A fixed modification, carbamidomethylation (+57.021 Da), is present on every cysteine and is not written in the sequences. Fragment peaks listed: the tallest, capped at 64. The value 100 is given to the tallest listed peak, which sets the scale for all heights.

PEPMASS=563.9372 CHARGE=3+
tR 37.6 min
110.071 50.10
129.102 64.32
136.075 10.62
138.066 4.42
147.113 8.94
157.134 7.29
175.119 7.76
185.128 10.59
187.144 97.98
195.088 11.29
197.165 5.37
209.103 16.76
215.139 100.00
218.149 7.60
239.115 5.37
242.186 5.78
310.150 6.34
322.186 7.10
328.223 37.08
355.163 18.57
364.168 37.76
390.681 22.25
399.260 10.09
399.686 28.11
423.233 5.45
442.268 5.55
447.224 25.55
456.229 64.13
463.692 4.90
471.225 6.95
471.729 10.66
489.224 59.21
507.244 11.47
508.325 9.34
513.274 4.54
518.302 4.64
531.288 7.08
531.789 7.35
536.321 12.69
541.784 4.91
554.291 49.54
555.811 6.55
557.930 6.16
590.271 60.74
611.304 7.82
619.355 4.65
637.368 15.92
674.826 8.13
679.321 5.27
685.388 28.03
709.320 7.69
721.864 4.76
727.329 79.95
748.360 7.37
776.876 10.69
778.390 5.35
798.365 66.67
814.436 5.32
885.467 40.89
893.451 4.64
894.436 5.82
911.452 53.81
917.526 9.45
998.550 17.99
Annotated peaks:
110.07,immonium H
175.12,y1
195.09,b2
471.73,b10^2+
557.93,precursor-H2O^3+
611.30,y5
674.83,y13^2+
748.36,y6
776.88,y15^2+
Likeliest peptide: HGFGGVGQTTHGQHNR
Conf.: probable
Mods: none
Molecular formula: C70H104N28O22
Calculated mass: 1688.7880 Da
Precursor mass error: +1.0 ppm
Share of listed intensity explained: 9%
Observed mass: 1688.790 Da
Probable co-eluting peptide: TIIAHTPCGR, charge 2, m/z 563.30; its peaks: b2 215.14, b3 328.22, b4 399.26, y4 489.22, b5 536.32, y5 590.27, b6 637.37, y6 727.33, y7 798.37, y8 911.45

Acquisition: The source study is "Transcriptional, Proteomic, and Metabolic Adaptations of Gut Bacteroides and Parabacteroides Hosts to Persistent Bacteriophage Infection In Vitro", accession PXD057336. For digestion, trypsin was used. Instrument and fragmentation method: Orbitrap Exploris 480, HCD.